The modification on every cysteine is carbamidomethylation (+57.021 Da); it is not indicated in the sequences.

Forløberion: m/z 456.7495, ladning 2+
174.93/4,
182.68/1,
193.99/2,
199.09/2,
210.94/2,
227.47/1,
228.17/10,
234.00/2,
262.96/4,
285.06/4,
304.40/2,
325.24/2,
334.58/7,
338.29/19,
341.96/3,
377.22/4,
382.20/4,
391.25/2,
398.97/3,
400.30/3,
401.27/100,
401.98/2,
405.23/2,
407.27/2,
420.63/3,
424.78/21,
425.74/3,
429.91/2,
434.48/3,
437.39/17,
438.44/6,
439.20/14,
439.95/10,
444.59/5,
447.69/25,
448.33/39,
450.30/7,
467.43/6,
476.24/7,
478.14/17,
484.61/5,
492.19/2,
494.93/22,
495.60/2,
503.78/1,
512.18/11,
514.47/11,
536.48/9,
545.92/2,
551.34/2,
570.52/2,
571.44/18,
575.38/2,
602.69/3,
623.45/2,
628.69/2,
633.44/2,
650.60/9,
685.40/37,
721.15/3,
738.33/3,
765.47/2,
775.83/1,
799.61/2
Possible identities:
1) LNNGIPER (99%)
PTMs: none
Chemical formula: C38H65N13O13
Calculated monoisotopic mass: 911.4825 Da
Precursor error: +2.2 ppm
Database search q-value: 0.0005
Protein's organism: Acetobacterium wieringae
Measured neutral mass: 911.484 Da
Assignments:
174.93/4 <n/a>,
182.68/1 <n/a>,
193.99/2 <n/a>,
199.09/2 <n/a>,
210.94/2 <n/a>,
227.47/1 <n/a>,
228.17/10 <b2>,
234.00/2 <n/a>,
262.96/4 <n/a>,
285.06/4 <n/a>,
304.40/2 <n/a>,
325.24/2 <n/a>,
334.58/7 <n/a>,
338.29/19 <n/a>,
341.96/3 <n/a>,
377.22/4 <n/a>,
382.20/4 <b4-NH3>,
391.25/2 <n/a>,
398.97/3 <n/a>,
400.30/3 <y7++>,
401.27/100 <y3>,
401.98/2 <n/a>,
405.23/2 <n/a>,
407.27/2 <n/a>,
420.63/3 <n/a>,
424.78/21 <n/a>,
425.74/3 <n/a>,
429.91/2 <n/a>,
434.48/3 <n/a>,
437.39/17 <n/a>,
438.44/6 <n/a>,
439.20/14 <n/a>,
439.95/10 <n/a>,
444.59/5 <n/a>,
447.69/25 <precursor-H2O++>,
448.33/39 <n/a>,
450.30/7 <n/a>,
467.43/6 <n/a>,
476.24/7 <n/a>,
478.14/17 <n/a>,
484.61/5 <n/a>,
492.19/2 <n/a>,
494.93/22 <n/a>,
495.60/2 <n/a>,
503.78/1 <n/a>,
512.18/11 <b5>,
514.47/11 <y4>,
536.48/9 <n/a>,
545.92/2 <n/a>,
551.34/2 <n/a>,
570.52/2 <n/a>,
571.44/18 <y5>,
575.38/2 <n/a>,
602.69/3 <n/a>,
623.45/2 <n/a>,
628.69/2 <n/a>,
633.44/2 <n/a>,
650.60/9 <n/a>,
685.40/37 <y6>,
721.15/3 <n/a>,
738.33/3 <b7>,
765.47/2 <n/a>,
775.83/1 <n/a>,
799.61/2 <n/a>

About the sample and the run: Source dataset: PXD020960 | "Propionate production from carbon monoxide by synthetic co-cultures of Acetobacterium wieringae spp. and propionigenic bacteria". Organisms in this study: Acetobacterium wieringae and Anaerotignum neopropionicum DSM 3847. Experimental condition: strain: Acetobacterium wieringae strain JM + Anaerotignum neopropionicum DSM 3847; material: cell pellet; treatment: carbon monoxide with 20 mM acetate; medium: basal medium with 1 mM formate, 0.1 g/L yeast extract, 20 mM acetate, CO/N2/CO2 (50:30:20) headspace; time: day 15; extract: SDS lysate, in-gel trypsin digest; fraction: gel slice 3. Protein digestion was performed with trypsin. Spectra from LTQ Orbitrap, fragmentation method CID. Fragment tolerance: 0.5 m/z.